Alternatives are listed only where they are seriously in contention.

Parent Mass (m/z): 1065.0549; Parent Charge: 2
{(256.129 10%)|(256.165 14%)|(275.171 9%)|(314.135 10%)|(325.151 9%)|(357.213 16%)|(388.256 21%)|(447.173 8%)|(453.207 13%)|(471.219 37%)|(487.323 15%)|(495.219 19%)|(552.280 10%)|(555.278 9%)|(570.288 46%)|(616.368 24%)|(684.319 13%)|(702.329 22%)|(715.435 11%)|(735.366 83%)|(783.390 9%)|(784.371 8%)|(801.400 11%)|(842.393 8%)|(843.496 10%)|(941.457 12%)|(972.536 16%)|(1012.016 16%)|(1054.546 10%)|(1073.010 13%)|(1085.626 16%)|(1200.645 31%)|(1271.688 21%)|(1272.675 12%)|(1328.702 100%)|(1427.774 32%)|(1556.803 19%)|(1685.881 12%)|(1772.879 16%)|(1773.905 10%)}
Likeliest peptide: AALTSEEVGADLEQVEVLQK - 0.99
Mods: none; Calculated monoisotopic mass: 2128.0899 Da; Mass error: +2.5 ppm; Backbone bonds with an ion: 16 of 19; Source protein: Spectrin alpha chain, non-erythrocytic 1 (SPTAN1, Q13813); Residues: 1112-1131; Neutral mass: 2128.095 Da
Identified fragments: y2 275.171; y3 388.256; y4 487.323; y5 616.368; y6 715.435; y7 843.496; y8 972.536; y9 1085.626; y10 1200.645; y11 1271.688; y12 1328.702; y13 1427.774; y14 1556.803; y15 1685.881; y16 1772.879; b3 256.165; b4 357.213; b7 702.329; b8 801.400; b6-H2O 555.278; b7-H2O 684.319; b8-H2O 783.390; internal-TSEE 447.173

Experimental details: In terms of species, the sample is from Homo sapiens. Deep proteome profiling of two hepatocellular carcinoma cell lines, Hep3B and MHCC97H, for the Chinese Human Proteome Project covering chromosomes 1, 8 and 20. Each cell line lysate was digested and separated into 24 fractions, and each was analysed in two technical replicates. The sample: run type: fraction series; strain: Hep3B; material: cells; health: hepatocellular carcinoma; method: Q Exactive, data-dependent LC-MS/MS; fraction: fraction 22. Fragmentation | HCD.